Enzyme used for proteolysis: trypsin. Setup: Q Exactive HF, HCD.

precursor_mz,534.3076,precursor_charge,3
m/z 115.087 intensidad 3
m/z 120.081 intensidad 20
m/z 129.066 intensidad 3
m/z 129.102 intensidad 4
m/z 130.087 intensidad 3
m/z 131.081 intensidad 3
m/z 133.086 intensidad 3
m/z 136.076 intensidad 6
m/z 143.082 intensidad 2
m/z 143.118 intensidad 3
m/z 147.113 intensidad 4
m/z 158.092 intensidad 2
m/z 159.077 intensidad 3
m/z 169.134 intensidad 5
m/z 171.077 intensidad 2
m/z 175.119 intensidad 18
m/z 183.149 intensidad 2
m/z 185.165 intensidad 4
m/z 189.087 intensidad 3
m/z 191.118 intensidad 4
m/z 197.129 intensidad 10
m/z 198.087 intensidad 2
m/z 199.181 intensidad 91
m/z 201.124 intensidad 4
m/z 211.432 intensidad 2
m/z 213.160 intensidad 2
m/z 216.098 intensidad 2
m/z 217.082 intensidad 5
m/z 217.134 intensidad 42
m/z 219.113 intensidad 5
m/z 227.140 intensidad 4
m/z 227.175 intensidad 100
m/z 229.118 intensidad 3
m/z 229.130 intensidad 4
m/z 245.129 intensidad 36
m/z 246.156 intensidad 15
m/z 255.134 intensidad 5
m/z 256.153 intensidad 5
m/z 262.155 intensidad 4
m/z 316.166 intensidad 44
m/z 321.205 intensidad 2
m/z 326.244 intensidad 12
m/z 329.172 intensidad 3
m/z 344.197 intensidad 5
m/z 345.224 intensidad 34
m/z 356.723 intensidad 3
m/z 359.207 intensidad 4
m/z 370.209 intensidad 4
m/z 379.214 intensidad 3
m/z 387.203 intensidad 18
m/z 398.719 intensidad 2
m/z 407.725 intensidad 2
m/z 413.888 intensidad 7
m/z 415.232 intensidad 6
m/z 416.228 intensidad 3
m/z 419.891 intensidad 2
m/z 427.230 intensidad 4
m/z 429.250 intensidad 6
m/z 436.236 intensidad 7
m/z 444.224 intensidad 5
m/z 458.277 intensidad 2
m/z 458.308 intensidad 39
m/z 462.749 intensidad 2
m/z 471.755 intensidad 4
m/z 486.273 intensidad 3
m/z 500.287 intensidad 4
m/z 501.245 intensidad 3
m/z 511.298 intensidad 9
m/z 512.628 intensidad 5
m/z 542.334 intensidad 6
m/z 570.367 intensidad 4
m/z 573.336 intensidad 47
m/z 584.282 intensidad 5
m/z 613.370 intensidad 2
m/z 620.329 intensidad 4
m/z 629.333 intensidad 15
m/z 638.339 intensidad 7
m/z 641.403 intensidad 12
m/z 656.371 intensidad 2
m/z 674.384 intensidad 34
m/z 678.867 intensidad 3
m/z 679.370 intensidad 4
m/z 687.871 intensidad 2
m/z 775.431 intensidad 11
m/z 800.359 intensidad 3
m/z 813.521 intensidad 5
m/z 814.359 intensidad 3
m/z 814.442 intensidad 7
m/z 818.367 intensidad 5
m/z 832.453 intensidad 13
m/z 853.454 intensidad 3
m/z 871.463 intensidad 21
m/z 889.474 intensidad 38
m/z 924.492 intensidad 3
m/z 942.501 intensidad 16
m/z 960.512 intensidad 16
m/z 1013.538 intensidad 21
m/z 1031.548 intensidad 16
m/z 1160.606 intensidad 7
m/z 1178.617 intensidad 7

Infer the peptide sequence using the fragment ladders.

The 3+ precursor at m/z 534.3076 corresponds to a neutral mass of 1599.901 Da.

y ladder as read from the C-terminus, with water plus a proton (19.018) as the base:
y1 175.119: +156.101 = R
y2 246.156: +71.037 = A
y3 345.224: +99.068 = V
y4 458.308: +113.084 = L/I
y5 573.336: +115.028 = D
y6 674.384: +101.048 = T
y7 775.431: +101.047 = T
y8 832.453: +57.022 = G
y9 889.474: +57.021 = G
y10 960.512: +71.038 = A
y11 1031.548: +71.036 = A
y12 1178.617: +147.069 = F
Taking the last y ion from MH+ leaves 422.29 = a stretch of undetermined residues

In the b series, reading runs from the N-terminus and begins at a proton (1.007):
b2 227.175: +226.168 = tentatively L/I + L/I
b3 326.244: +99.069 = V
b5 570.367: +244.123 = possibly F + P, or L/I + M (order not shown)
b6 641.403: +71.036 = A

b 326.244 plus y 1178.617 differs from the neutral mass plus two protons by 97.05 = P

These steps get as far as (226.168 Da)VPFAAGGTTDLVAR, leaving the gaps open. Mass does not tell L from I, so L stands for either.

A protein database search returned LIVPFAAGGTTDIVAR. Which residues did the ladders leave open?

- LI: calculated 226.168, observed 226.168
Its calculated mass is 1599.898 Da, and the precursor gives 1599.901.

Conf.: high
Annotation: 175.12: y1 +R | 246.16: y2 +A | 345.22: y3 +V | 458.31: y4 +I | 573.34: y5 +D | 674.38: y6 +T | 775.43: y7 +T | 832.45: y8 +G | 889.47: y9 +G | 960.51: y10 +A | 1031.55: y11 +A | 1178.62: y12 +F | 638.34: y13++ +P | 687.87: y14++ +V | 227.18: b2 +LI | 326.24: b3 +V | 570.37: b5 +PF | 641.40: b6 +A | 158.09: y1-NH3 | 229.13: y2-NH3 | 656.37: y6-H2O | 379.21: y7-H2O++ | 814.44: y8-H2O | 407.73: y8-H2O++ | 871.46: y9-H2O | 436.24: y9-H2O++ | 942.50: y10-H2O | 471.76: y10-H2O++ | 1013.54: y11-H2O | 1160.61: y12-H2O | 629.33: y13-H2O++ | 678.87: y14-H2O++ | 199.18: a2 | 115.09: int AA-CO | 129.07: int AG | 131.08: int GT-CO | 143.08: int AA | 159.08: int GT | 169.13: int VP-CO | 185.17: int IV-CO | 189.09: int TD-CO | 191.12: int FA-CO | 197.13: int VP | 198.09: int GGT-H2O | 201.12: int DI-CO | 213.16: int IV | 216.10: int GGT | 217.08: int TD | 217.13: int PF-CO | 219.11: int FA | 229.12: int DI | 245.13: int PF | 316.17: int PFA | 344.20: int VPF | 387.20: int PFAA | 415.23: int VPFA | 444.22: int PFAAG | 501.25: int PFAAGG | 120.08: imm. F | 679.37: y14-H2O++ M+1